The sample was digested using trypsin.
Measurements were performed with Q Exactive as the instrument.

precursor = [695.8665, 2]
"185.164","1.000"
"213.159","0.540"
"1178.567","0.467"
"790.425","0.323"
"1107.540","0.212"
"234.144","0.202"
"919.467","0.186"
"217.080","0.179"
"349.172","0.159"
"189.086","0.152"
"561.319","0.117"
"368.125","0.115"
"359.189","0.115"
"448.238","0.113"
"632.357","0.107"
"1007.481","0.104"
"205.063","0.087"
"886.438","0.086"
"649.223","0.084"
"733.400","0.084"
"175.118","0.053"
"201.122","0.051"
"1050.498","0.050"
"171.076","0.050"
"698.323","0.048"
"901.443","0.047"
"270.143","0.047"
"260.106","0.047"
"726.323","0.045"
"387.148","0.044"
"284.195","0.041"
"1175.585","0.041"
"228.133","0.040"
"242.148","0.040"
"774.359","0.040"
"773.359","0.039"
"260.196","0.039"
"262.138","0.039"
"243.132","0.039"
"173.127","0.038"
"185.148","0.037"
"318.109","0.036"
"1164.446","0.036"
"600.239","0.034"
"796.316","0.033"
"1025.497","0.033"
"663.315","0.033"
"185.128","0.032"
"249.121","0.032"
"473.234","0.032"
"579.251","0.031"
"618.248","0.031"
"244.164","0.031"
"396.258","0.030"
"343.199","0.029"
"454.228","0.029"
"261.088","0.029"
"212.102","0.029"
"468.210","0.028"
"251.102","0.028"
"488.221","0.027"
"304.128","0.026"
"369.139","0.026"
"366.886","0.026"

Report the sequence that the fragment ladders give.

The precursor appears at m/z 695.8665 with charge 2+; its neutral mass is 1389.718 Da.

Start at 19.018 (water plus a proton) and follow the y series from the C-terminus:
y2 234.144: +215.126 = a gap that could be K + S
y3 349.172: +115.028 = D
y4 448.238: +99.066 = V
y5 561.319: +113.081 = L/I
y6 632.357: +71.038 = A
y7 733.400: +101.043 = T
y8 790.425: +57.025 = G
y9 919.467: +129.042 = E
y10 1050.498: +131.031 = M
y? 1178.567: +128.069 = a gap that could be Q, or A + G
Beyond the last y ion, up to the whole peptide (MH+): 212.16 = a gap that could be L/I + V

b ladder, starting at 1.007 for a proton, read from the N-terminus:
b2 213.159: +212.152 = a gap that could be L/I + V
b3 284.195: +71.036 = A

The complement of y 1050.498 lies 57.04 from b 284.195: G

So far the sequence reads [212.152 Da]AGMEGTALVD[215.126 Da], with masses in place of the unread parts. L is written for L/I.

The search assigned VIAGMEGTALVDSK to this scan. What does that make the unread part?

The gap of 212.152 is VI, calculated 212.152.
The gap of 215.126 is SK, calculated 215.127.
Total: 1389.717 Da calculated, 1389.718 Da from the precursor.

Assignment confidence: 0.99
Peak labels:
* 234.14 = y2
* 349.17 = y3
* 448.24 = y4
* 561.32 = y5
* 632.36 = y6
* 733.40 = y7
* 790.43 = y8
* 919.47 = y9
* 1050.50 = y10
* 1107.54 = y11
* 1178.57 = y12
* 213.16 = b2
* 284.20 = b3
* 901.44 = y9-H2O
* 185.16 = a2
* 185.13 = internal IA
* 242.15 = internal IAG
* 260.11 = internal AGM
* 261.09 = internal ME
* 318.11 = internal GME